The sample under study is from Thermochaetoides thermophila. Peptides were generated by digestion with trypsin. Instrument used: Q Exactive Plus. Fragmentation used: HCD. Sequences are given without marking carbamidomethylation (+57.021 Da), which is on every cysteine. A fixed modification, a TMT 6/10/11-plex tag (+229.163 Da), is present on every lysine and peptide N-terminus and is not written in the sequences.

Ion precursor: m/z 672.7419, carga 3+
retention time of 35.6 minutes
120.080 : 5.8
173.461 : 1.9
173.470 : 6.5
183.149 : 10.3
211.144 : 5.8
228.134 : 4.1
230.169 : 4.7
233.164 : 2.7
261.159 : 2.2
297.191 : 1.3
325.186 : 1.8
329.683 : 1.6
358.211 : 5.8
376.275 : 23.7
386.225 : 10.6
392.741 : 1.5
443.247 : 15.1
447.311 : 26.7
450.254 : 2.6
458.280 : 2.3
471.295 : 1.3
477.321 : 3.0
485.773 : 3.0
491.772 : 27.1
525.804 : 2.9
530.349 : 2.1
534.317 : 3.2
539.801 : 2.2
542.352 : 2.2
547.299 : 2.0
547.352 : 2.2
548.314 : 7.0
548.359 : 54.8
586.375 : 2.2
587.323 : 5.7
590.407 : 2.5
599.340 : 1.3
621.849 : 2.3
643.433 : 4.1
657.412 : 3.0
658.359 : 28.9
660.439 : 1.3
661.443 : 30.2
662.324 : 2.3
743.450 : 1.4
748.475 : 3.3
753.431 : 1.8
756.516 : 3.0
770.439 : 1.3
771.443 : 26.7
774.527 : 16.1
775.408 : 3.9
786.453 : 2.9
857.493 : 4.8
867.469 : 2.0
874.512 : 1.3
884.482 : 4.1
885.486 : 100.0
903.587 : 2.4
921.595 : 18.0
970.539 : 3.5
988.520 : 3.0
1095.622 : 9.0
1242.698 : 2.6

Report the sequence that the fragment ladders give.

Precursor (3+) at m/z 672.7419: neutral mass 2015.204 Da.

y ladder, starting at 19.018 for water plus a proton, read from the C-terminus:
y1 376.275: +357.257 = K(+229.16)
y2 447.311: +71.036 = A
y3 548.359: +101.048 = T
y4 661.443: +113.084 = L/I
y5 774.527: +113.084 = L/I
y6 921.595: +147.068 = F
From: last y ion; to: whole peptide (MH+); difference: 1094.62 = a gap, not read here

We read the b series from the N-terminus, starting from a proton (1.007):
b2 458.280: +457.273 = a gap, perhaps D + L/I, or E + V, or M + P, after taking off the terminal +229.16
b3 587.323: +129.043 = E
b4 658.359: +71.036 = A
b5 771.443: +113.084 = L/I
b6 885.486: +114.043 = N
b8 1095.622: +210.136 = a gap, perhaps L/I + P
b9 1242.698: +147.076 = F

Result: [gap 457.273]EALN[gap 210.136]FLLTAK, incomplete where a mass is shown. L = Leu or Ile.

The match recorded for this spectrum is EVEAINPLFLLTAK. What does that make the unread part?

[TMT6plex]-EV accounts for the 457.273 gap (calc. 457.274).
PL accounts for the 210.136 gap (calc. 210.137).
Whole peptide: calculated 2015.207 Da, measured 2015.204.

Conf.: 99%
Interpreted peaks: b6 885.49; y3 548.36; y4 661.44; b4 658.36; b5 771.44; y2 447.31; y1 376.28; y6 921.60; y5 774.53; internal-PL-CO 183.15; b8 1095.62; internal-PL 211.14; internal-PLF 358.21; immonium F 120.08; b3 587.32; a6 857.49; cleaved tag 230.17; y4-H2O 643.43; internal-IN 228.13; y5-H2O 756.52; internal-LF-CO 233.16; b9 1242.70; y6-H2O 903.59; b2 458.28; internal-LF 261.16; y3-H2O 530.35; b6-H2O 867.47; internal-INP 325.19; b5-H2O 753.43; a5 743.45; internal-PLFL 471.30